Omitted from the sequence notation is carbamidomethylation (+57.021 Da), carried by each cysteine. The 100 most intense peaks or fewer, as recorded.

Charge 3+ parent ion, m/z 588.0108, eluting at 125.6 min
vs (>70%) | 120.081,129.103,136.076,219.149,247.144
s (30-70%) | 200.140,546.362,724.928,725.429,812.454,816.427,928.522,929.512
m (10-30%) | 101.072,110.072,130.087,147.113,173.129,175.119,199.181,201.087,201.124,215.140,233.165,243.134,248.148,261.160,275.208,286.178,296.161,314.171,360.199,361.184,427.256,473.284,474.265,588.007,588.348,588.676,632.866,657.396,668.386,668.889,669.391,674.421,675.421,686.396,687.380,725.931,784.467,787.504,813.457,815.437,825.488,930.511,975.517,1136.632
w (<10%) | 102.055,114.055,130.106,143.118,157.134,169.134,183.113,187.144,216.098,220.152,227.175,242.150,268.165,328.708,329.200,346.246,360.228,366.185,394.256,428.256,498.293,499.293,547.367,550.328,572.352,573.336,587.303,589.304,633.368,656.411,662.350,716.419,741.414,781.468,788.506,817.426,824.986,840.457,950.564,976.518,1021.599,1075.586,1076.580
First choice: (+42.01)-ASLLAKDAYLQSLAKK, very strong, 99%
Molecular formula: C80H136N20O24
Error: +3.9 ppm
Bonds covered: 14 of 15
Protein match: Surfeit locus protein 6 (SURF6, O75683)
Taxon: Homo sapiens
Neutral mass: 1761.011 Da
Order taken from the database: S12-L13
Annotation: [(101.072, "immonium Q"), (114.055, "b1"), (129.103, "y1-18"), (130.087, "y1-17"), (130.106, "y1-18 M+1"), (136.076, "immonium Y"), (147.113, "y1"), (201.087, "b2"), (275.208, "y2"), (286.178, "a3"), (296.161, "b3-18"), (314.171, "b3"), (328.708, "y6-18^2"), (329.200, "y6-17^2"), (346.246, "y3"), (394.256, "y7^2"), (427.256, "b4"), (428.256, "b4 M+1"), (498.293, "b5"), (546.362, "y5"), (547.367, "y5 M+1"), (550.328, "y15^3"), (588.007, "precursor^3"), (632.866, "y11^2"), (633.368, "y11^2 M+1"), (656.411, "y6-18"), (657.396, "y6-17"), (668.386, "y12^2"), (668.889, "y12^2 M+1"), (669.391, "y12^2 M+2"), (674.421, "y6"), (675.421, "y6 M+1"), (716.419, "y13-17^2"), (724.928, "y13^2"), (725.429, "y13^2 M+1"), (725.931, "y13^2 M+2"), (741.414, "b7"), (781.468, "y14^2"), (787.504, "y7"), (788.506, "y7 M+1"), (812.454, "b8"), (813.457, "b8 M+1"), (824.986, "y15^2"), (825.488, "y15^2 M+1"), (950.564, "y8"), (975.517, "b9"), (976.518, "b9 M+1"), (1021.599, "y9"), (1136.632, "y10")]

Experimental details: Material from Homo sapiens was analysed. Sample conditions: strain: K562; material: nuclear fraction; extract: total protein; method: nanoLC-MS/MS Q Exactive Plus, data-dependent. Protease used: trypsin. Ion dissociation was performed by HCD.